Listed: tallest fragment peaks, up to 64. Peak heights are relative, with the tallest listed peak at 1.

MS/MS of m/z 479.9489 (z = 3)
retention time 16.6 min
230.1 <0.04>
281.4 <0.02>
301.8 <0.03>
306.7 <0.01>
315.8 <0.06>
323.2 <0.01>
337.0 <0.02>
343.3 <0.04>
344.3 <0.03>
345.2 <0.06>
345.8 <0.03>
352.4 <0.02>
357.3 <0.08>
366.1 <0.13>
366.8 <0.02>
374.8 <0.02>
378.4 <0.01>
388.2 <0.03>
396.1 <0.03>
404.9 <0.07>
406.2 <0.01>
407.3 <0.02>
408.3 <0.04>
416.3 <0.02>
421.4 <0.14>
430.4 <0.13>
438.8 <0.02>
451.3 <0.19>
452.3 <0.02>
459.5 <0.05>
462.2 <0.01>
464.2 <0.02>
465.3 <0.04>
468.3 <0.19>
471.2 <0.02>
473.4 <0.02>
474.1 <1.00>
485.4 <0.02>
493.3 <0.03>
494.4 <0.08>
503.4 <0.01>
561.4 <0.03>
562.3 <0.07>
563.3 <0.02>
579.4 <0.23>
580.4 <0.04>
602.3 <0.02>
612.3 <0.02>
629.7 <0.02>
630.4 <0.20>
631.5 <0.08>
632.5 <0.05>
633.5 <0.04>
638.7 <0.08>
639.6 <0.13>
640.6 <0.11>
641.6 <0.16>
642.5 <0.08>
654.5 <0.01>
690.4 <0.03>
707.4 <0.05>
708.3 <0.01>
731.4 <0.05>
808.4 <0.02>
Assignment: [+304.2071]-TSHTQQK[+304.2071], 99%
Modified residues: a TMTpro tag on the N-terminus and a TMTpro tag on K7; Chemical formula: C49[13C]14H106N14[15N]4O19; Theoretical neutral mass: 1436.8233 Da; Share of listed intensity explained: 60%; Bonds covered: 5 of 6; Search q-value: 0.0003; Observed mass: 1436.825 Da
Fragment matches:
366.1 → b(4)++
404.9 → y(4)++
421.4 → b(5)-H2O++
430.4 → b(5)++
451.3 → y(1)+
452.3 → y(1)+ isotope
474.1 → prec-H2O+++
493.3 → b(2)+
494.4 → b(6)++
561.4 → y(2)-H2O+
562.3 → y(2)-NH3+
563.3 → y(2)-NH3+ isotope
579.4 → y(2)+
580.4 → y(2)+ isotope
612.3 → b(3)-H2O+
630.4 → b(3)+
631.5 → b(3)+ isotope
690.4 → y(3)-NH3+
707.4 → y(3)+
708.3 → y(3)+ isotope
731.4 → b(4)+
808.4 → y(4)+

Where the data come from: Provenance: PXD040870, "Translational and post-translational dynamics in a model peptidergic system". This sample is of Rattus norvegicus origin. The sample: strain: Sprague Dawley; material: supraoptic nucleus (neuronal cell bodies); group: treatments mixed within TMT plex: control and 48 h water deprivation; fraction: 13. The peptides come from proteins digested with trypsin. Instrument: Orbitrap Fusion Lumos (fragmentation by CID). MS2 resolution: low (0.5 m/z tolerance).